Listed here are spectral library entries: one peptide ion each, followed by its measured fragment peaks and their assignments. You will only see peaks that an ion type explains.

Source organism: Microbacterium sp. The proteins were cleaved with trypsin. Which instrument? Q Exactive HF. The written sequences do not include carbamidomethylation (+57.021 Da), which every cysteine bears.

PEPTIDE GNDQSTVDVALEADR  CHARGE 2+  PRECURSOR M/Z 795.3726
155.045(5.8) "b2-NH3"
172.072(38.8) "b2"
175.119(50.3) "y1"
244.092(21.0) "internal-DQ"
269.088(12.9) "b3-H2O"
270.071(13.6) "b3-NH3"
287.098(33.5) "b3"
290.144(4.0) "y2"
361.183(30.4) "y3"
398.131(5.9) "b4-NH3"
490.226(27.8) "y4"
502.191(6.2) "b5"
603.313(26.7) "y5"
674.347(64.4) "y6"
773.415(36.3) "y7"
888.443(100.0) "y8"
987.506(61.4) "y9"
1088.554(69.3) "y10"
1157.571(6.3) "y11-H2O"
1175.587(94.9) "y11"
Conf.: 0.99